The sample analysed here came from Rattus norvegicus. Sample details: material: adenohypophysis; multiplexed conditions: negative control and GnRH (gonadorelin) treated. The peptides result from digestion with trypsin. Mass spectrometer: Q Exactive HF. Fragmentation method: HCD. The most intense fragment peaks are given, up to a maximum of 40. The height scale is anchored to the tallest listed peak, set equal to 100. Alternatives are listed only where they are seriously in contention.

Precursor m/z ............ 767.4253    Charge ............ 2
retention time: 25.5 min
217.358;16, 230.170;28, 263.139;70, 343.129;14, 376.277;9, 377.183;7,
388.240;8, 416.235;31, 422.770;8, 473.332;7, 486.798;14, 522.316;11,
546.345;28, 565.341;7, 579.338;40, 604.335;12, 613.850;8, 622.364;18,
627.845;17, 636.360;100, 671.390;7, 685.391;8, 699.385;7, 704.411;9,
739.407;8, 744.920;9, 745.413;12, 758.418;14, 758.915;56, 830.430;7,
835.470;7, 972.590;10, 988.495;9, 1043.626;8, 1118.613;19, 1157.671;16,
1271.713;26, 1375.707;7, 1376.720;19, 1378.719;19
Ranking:
- [TMT6plex]-GEP[Oxidation]GLMGTP[Oxidation]GK[TMT6plex] [0.40]
Neutral mass: 1532.836 Da
Fragment ions: 230.170 whole tag | 376.277 y1 | 388.240 a2 | 416.235 b2 | 546.345 y3 | 671.390 a5 | 699.385 b5 | 704.411 y5 | 758.418 parent-H2O++ | 758.915 parent-NH3++ | 830.430 b6 | 835.470 y6 | 988.495 b8 | 1118.613 y9